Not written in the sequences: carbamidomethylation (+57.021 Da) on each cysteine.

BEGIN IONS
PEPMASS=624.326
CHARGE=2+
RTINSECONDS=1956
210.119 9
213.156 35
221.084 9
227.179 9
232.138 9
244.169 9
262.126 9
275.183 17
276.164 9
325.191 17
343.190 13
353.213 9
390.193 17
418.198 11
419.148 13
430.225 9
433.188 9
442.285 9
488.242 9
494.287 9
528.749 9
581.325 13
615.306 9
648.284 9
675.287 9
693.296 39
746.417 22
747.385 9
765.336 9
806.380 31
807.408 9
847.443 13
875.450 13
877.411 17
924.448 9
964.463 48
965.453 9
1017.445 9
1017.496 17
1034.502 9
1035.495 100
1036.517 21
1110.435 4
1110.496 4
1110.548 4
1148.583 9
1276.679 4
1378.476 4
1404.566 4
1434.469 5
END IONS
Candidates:
1. VLASALSSEDQK (99%)
PTMs: none | Elemental formula: C52H90N14O21 | Order not shown by the fragments: S7-E9, D10-K12
Annotated peaks: 213.156 b2, 353.213 b4-H2O, 390.193 y3, 615.306 parent-H2O(2+), 675.287 y6-H2O, 693.296 y6, 806.380 y7, 877.411 y8, 964.463 y9, 1017.496 y10-H2O, 1035.495 y10, 1148.583 y11

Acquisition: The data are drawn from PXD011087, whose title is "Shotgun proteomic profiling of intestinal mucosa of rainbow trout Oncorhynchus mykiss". This sample is of Oncorhynchus mykiss origin. Proteins were proteolysed with trypsin. What were the spectra measured on? TripleTOF 5600.